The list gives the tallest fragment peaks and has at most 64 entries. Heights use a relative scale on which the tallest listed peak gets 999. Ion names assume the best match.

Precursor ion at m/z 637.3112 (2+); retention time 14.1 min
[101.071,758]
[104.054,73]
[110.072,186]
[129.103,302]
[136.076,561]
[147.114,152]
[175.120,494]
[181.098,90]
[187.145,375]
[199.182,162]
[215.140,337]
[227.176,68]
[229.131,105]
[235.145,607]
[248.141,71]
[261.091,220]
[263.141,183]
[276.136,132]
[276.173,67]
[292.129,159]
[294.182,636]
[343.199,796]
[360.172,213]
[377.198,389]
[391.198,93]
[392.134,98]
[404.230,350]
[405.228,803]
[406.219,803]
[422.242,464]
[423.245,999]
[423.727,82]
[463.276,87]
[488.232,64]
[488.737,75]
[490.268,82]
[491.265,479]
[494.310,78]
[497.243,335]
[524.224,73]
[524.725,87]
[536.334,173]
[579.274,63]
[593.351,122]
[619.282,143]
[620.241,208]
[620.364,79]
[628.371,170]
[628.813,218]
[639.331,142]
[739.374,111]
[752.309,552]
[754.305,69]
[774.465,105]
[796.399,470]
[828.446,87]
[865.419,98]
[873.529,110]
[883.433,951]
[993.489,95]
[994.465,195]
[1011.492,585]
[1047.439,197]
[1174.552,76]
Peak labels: 101.07 = immonium Q, 136.08 = immonium Y, 175.12 = y1, 235.15 = a2, 263.14 = b2, 391.20 = b3, 404.23 = y3, 491.27 = y4, 497.24 = y9-H2O^2, 579.27 = y10-NH3^2, 619.28 = b6-NH3, 739.37 = y6, 796.40 = y7, 865.42 = y8-H2O, 883.43 = y8, 993.49 = y9-H2O, 994.47 = y9-NH3, 1011.49 = y9, 1174.55 = y10
Best hit: VYQSGTFSTQR
Confidence: highly likely, 90%
Modifications: none
Formula: C55H84N16O19
Mass error: -1.6 ppm
Bonds covered: 8 of 10
Source protein: Nucleoside 2-deoxyribosyltransferase (DVU_2131, Q72A66)
Protein positions: 22-32
Measured neutral mass: 1272.608 Da
Residues the ladder does not order: T6-F7, T9-Q10

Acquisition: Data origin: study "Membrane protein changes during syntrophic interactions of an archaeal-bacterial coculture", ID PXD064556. Species listed for the study: Nitratidesulfovibrio vulgaris str. Hildenborough and Methanococcus maripaludis S2. The sample: material: whole cells; medium: CCMA medium, anaerobic, 37 °C; time: stationary phase. Peptides were generated by digestion with trypsin. Setup: Orbitrap Exploris 480, HCD.